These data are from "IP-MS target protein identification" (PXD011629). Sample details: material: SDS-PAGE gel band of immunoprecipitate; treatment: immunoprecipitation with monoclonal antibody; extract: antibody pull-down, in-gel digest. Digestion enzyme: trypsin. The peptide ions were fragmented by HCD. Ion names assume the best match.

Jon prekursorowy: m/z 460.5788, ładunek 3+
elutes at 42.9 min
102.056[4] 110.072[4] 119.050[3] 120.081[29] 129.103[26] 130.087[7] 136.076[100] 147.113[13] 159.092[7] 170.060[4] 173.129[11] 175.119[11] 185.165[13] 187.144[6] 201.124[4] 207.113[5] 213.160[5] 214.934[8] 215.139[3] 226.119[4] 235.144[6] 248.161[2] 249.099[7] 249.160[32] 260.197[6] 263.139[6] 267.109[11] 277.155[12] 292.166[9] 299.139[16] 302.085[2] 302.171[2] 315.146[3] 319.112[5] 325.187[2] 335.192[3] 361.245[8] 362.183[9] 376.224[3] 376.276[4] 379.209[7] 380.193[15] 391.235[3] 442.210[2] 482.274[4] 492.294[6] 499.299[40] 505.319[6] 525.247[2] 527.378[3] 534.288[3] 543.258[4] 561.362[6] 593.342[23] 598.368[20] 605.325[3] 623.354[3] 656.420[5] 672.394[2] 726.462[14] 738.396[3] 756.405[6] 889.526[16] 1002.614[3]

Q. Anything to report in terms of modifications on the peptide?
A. No.

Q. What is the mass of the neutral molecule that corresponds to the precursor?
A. 1378.715 Da. Working: subtract the proton mass 1.00728 from the m/z, then multiply by 3.

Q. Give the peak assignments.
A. imm. Y at 136.08 | imm. F at 120.08 | y(1)-H2O at 129.10 | b(3) at 380.19 | y(1) at 147.11 | b(2) at 267.11 | b(3)-H2O at 362.18 | y(3) at 361.25 | b(2)-H2O at 249.10 | y(1)-NH3 at 130.09 | y(5) at 561.36 | y(2) at 260.20 | imm. H at 110.07 | b(4) at 543.26 | a(1) at 102.06 | y(6)-H2O at 672.39 | int. TVT at 302.17 | b(4)-H2O at 525.25

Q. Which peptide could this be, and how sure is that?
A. EHLYFETVTIK
Est. probability: 0.99
Could also be: none in contention
Probably co-isolated: LYVIYKVPQVR, charge 3, m/z 459.95; its peaks: y(1) at 175.12 | b(2) at 277.16 | b(3) at 376.22 | y(4) at 499.30 | y(5) at 598.37 | y(6) at 726.46 | y(7) at 889.53 | y(8) at 1002.61